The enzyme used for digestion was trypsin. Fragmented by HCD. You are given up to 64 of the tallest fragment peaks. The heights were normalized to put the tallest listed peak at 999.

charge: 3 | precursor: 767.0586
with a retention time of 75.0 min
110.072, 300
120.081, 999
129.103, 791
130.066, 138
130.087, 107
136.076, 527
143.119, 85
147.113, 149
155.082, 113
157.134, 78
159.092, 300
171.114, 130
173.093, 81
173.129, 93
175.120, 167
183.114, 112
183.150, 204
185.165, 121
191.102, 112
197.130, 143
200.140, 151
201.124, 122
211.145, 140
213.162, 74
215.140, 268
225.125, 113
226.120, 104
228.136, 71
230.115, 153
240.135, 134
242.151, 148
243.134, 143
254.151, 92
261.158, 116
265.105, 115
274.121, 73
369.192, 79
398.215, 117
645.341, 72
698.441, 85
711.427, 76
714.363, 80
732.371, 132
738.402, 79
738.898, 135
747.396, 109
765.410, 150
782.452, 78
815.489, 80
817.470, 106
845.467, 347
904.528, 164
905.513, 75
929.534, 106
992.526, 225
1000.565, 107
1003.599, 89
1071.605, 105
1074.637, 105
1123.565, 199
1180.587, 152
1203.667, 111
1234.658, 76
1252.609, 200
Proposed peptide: QVGNMYTASLYAAFASLLHNK, 70%; alternatively QVGNMYTASLYAAFASLIHNK, 30%
Leucine and isoleucine cannot be told apart here.
Peak assignments under the best match: 147.113: y1 | 261.158: y2 | 398.215: y3 | 711.427: y6 | 782.452: y7 | 929.534: y8 | 1000.565: y9 | 1071.605: y10 | 1234.658: y11 | 228.136: b2 | 129.103: y1-H2O | 130.087: y1-NH3 | 191.102: y3-NH3 2+ | 765.410: y7-NH3 | 200.140: a2 | 110.072: imm. H | 120.081: imm. F | 136.076: imm. Y